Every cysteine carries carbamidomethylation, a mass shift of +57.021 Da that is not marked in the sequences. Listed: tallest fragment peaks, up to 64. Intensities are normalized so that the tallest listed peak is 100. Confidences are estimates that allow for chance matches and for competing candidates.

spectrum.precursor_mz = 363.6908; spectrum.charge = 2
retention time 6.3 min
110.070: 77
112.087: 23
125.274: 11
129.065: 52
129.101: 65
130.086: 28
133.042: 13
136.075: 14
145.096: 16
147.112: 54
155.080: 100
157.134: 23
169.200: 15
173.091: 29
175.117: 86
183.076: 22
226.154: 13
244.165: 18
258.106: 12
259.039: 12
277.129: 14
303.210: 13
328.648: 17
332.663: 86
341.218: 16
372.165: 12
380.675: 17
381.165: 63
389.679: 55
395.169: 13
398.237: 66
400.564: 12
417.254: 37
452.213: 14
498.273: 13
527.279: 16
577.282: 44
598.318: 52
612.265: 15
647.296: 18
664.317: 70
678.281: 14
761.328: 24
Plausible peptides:
* GAAEGPPK, 99%
Modifications: none
Mass error: -5.2 ppm
Bond coverage: 6 of 7
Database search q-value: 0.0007
Neutral mass: 725.367 Da
Residues whose order the peaks leave open: G1-A2
Explained peaks:
  129.065 b2
  129.101 y1-18
  130.086 y1-17
  147.112 y1
  226.154 y2-18
  244.165 y2
  258.106 AEG internal
  341.218 y3
  398.237 y4
  527.279 y5
  598.318 y6

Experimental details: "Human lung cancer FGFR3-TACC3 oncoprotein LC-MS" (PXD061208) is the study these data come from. This sample is of Homo sapiens origin. Digest: trypsin. Tandem mass spectra were obtained on Orbitrap Exploris 480 by means of HCD fragmentation.